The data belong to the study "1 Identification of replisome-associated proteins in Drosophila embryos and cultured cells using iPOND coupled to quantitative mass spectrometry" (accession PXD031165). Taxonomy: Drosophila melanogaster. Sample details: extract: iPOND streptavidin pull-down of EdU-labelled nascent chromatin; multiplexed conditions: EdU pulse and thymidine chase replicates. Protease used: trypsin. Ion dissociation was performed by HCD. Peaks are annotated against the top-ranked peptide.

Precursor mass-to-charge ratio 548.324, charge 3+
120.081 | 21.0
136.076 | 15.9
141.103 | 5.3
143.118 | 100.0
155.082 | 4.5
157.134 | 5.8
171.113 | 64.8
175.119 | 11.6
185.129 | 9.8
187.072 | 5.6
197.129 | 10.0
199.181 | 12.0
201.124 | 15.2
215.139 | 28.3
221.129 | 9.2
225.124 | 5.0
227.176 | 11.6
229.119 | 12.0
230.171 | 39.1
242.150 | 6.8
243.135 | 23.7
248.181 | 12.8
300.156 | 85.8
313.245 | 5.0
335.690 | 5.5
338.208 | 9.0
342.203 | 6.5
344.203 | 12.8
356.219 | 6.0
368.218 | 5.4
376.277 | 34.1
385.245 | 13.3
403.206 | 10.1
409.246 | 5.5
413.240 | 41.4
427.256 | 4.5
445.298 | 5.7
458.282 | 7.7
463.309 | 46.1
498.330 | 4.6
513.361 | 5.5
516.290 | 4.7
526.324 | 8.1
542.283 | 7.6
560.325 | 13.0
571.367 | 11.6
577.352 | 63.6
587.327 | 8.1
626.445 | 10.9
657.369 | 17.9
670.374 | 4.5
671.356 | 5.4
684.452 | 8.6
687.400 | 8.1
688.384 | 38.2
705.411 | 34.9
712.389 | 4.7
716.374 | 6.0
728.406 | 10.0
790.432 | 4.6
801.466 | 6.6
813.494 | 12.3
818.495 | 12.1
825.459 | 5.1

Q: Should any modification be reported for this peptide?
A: Yes, the peptide is modified: a TMT 6/10/11-plex tag on K13.

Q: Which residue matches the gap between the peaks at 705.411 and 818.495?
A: Between the peaks lies a gap of 113.084, matching leucine or isoleucine (L/I), for which the residue mass is 113.084.

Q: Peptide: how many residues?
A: A total of 13 residues.

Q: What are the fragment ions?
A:
y1: 376.277
y2: 463.309
y3: 577.352
y4: 705.411
y5: 818.495
b2: 171.113
b3: 300.156
b4: 413.240
b5: 526.324
b7: 712.389
y2-H2O: 445.298
y3-NH3: 560.325
y4-H2O: 687.400
y4-NH3: 688.384
y4-H2O++: 344.203
y5-NH3: 801.466
a2: 143.118
a4: 385.245
a5: 498.330
int(LA-CO): 157.134
int(LA): 185.129
int(AD): 187.072
int(IL-CO): 199.181
int(VE-CO): 201.124
int(EI-CO): 215.139
int(EI-H2O): 225.124
int(IL): 227.176
int(VE): 229.119
int(IQ): 242.150
int(EI): 243.135
int(EIL-H2O): 338.208
int(VEI): 342.203
int(EIL): 356.219
int(EILA): 427.256
whole tag: 230.171

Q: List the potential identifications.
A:
  AVEILADIIQNSK[TMT6plex]: 99%

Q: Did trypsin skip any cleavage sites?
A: No site was missed.

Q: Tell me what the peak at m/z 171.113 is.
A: mz=171.113; ion=b2; description=the first 2 residues (AV), charge 1+